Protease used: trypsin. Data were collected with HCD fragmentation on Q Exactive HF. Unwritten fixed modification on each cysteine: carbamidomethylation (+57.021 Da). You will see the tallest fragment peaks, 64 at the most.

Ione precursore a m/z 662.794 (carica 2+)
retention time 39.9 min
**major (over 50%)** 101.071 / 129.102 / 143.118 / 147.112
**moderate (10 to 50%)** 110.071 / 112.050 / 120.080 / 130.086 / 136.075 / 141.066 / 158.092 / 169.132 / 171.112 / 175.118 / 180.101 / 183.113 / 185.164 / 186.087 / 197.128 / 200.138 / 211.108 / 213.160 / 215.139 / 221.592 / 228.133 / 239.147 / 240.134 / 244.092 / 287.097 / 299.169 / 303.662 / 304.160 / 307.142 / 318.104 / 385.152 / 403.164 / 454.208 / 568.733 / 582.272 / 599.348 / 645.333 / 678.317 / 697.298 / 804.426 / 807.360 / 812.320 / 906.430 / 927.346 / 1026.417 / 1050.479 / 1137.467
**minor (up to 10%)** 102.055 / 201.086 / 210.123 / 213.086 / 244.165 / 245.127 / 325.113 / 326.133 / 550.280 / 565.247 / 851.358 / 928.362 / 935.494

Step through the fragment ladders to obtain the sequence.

Taking the precursor at m/z 662.794 with its charge of 2+, we get a neutral mass of 1323.573 Da.

y ladder from the C-terminus, baseline water + proton = 19.018:
y1 147.112: +128.094 = K
y2 307.142: +160.030 = C(+57.02)
y3 454.208: +147.066 = F
y4 582.272: +128.064 = Q
y5 697.298: +115.026 = D
y6 812.320: +115.022 = D
y7 927.346: +115.026 = D
y8 1026.417: +99.071 = V
Taking the last y ion from MH+ leaves 298.16 = residues not identified by this step

b series from the N-terminal end, starting value H+ (1.007):
b2 171.112: +170.105 = maybe A + V, or G + L/I; order not shown
b3 299.169: +128.057 = Q

Putting the steps together: <gap 170.105>QVDDDQFCK. This is not a full sequence.

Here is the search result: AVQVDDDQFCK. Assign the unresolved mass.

AV weighs 170.106, for the gap of 170.105.
Whole peptide: calculated 1323.577 Da, measured 1323.573.

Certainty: confident
Peaks accounted for:
143.118,a2+
101.071,imm Q
129.102,y1-H2O+
147.112,y1+
120.080,imm F
171.112,b2+
299.169,b3+
307.142,y2+
130.086,y1-NH3+
1026.417,y8+
454.208,y3+
927.346,y7+
582.272,y4+
812.320,y6+
697.298,y5+
568.733,y9-H2O++
565.247,y4-NH3+